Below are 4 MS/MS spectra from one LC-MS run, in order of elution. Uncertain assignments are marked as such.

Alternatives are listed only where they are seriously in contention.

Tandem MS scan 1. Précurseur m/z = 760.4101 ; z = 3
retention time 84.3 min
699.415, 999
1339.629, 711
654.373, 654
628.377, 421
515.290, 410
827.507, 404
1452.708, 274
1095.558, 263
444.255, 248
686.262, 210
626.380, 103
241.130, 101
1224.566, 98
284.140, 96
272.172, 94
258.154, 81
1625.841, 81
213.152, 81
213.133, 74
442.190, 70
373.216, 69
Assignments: -
Assignment: unidentified

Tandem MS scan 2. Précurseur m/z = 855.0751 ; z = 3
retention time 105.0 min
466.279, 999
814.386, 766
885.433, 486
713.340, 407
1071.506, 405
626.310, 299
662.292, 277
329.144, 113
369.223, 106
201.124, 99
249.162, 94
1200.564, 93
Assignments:
369.223  y3 +PPR
466.279  y4 +P
626.310  y5 +C(+57.02)
713.340  y6 +S
814.386  y7 +T
885.433  y8 +A
1071.506  y9 +W
1200.564  y10 +E
201.124  b2 +VT
Assignment: VTVDDPWGYGASLEWATSC(+57.02)PPPR with an M+2 precursor (good, 90%)
Modified residues: carbamidomethylation on C19

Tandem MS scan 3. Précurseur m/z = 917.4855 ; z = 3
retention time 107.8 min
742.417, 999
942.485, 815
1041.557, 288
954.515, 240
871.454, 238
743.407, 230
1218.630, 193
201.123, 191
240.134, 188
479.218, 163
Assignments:
742.417  y8
871.454  y9 +E
942.485  y10 +A
1041.557  y11 +V
954.515  b9
1218.630  b11 +YT
201.123  y2-NH3
240.134  b2-NH3
Assignment: KQLDALGVEYTYVDLVAEPAAADVAK with an M+1 precursor (tentative, 60%)

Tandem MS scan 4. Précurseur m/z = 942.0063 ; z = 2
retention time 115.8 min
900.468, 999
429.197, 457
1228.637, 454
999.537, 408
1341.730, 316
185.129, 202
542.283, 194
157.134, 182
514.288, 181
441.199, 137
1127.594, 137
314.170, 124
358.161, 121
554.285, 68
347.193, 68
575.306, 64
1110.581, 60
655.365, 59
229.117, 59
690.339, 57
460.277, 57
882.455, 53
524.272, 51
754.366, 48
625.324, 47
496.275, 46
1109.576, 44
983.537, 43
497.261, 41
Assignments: -
Assignment: no confident match

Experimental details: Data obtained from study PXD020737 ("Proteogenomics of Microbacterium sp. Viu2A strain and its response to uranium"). The sample originates from Microbacterium sp. The sample: strain: Viu2A. Protease used: trypsin. Mass spectrometer: Q Exactive HF.